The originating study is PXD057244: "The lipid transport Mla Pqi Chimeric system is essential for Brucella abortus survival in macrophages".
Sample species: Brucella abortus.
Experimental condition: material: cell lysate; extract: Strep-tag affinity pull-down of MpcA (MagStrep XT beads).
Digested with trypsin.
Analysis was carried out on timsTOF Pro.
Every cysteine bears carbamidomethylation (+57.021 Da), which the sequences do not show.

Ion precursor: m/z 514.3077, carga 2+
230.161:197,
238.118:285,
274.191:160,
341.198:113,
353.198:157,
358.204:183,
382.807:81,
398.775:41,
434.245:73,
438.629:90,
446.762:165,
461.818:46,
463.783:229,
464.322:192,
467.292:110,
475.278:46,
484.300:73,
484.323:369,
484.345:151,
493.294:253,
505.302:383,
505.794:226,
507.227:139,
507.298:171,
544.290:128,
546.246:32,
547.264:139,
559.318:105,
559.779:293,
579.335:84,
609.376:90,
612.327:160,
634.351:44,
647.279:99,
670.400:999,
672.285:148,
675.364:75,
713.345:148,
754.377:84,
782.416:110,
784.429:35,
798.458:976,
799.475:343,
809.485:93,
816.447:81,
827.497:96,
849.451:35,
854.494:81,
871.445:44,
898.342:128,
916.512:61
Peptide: TKQWPLVR [0.99]
Modifications: none; Monoisotopic mass: 1026.5974 Da; Explained intensity: 44%; Bond coverage: 5 of 7; Protein match: Lrp-1, leucine-responsive regulatory protein (lrp-1, Q57C11); Residues whose order the peaks leave open: P5-L6, V7-R8
Assignments:
  274.19 y2
  358.20 b3
  463.78 y7²⁺
  467.29 y4-NH3
  484.32 y4
  505.30 precursor-H2O²⁺
  505.79 precursor-NH3²⁺
  544.29 b4
  670.40 y5
  798.46 y6